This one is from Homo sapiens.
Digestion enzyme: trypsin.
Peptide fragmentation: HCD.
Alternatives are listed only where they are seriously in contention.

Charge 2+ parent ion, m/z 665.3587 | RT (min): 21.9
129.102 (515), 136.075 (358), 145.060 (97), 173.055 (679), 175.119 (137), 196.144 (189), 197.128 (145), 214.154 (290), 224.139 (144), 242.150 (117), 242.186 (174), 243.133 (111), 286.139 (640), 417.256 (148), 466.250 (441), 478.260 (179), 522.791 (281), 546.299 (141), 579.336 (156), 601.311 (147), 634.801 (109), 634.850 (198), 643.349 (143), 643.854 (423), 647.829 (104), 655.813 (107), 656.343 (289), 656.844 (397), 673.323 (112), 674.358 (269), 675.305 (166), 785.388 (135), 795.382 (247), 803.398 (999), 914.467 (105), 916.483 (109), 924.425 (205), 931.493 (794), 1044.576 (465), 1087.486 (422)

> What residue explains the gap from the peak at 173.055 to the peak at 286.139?
Delta = 113.084; match: leucine or isoleucine (L/I) (residue mass 113.084).

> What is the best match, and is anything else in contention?
(+43.01)-EILKEQENRK
Posterior probability: 99%
Lower-ranked matches: n/a

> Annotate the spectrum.
- y1-H2O, 129.102
- a1, 145.060
- b1, 173.055
- LK internal, 242.186
- b2, 286.139
- y3, 417.256
- y7^2, 466.250
- y8^2, 522.791
- y4, 546.299
- y9^2, 579.336
- precursor-NH3^2, 656.844
- y5, 674.358
- y6-H2O, 785.388
- y6, 803.398
- y7-NH3, 914.467
- y7, 931.493
- y8, 1044.576